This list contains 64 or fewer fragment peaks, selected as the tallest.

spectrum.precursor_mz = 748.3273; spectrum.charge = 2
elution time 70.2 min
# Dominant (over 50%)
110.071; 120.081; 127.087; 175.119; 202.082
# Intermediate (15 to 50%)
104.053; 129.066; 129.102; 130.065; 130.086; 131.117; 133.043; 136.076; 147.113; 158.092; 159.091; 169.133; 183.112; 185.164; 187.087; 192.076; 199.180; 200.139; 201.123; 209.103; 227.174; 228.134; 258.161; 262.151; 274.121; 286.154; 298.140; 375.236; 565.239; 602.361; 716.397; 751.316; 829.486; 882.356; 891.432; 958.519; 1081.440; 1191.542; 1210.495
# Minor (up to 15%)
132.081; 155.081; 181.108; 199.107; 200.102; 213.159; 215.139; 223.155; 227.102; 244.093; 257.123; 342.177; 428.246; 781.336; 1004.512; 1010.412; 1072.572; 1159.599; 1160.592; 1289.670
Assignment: VWEAQMWTC(cam)ER, very high
Theoretical neutral mass: 1494.6384 Da; Precursor error: +1.1 ppm; Matched intensity: 26%; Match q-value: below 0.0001; Protein's organism: Homo sapiens; Order not shown by the fragments: V1-W2, T8-E10
Fragment ions: 175.119 y1; 565.239 y4; 751.316 y5; 882.356 y6; 1010.412 y7; 1081.440 y8; 1210.495 y9; 286.154 b2; 158.092 y1-NH3; 258.161 a2; 104.053 immonium M; 133.043 immonium C(cam); 159.091 immonium W

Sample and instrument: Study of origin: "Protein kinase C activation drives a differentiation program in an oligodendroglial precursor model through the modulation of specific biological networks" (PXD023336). organism=Homo sapiens. Sample conditions: strain: MO3.13 oligodendroglial cell line; material: cells; treatment: untreated control; medium: DMEM high glucose with 10% FBS. Digestion protease: trypsin. Spectra from Q Exactive, fragmentation method HCD.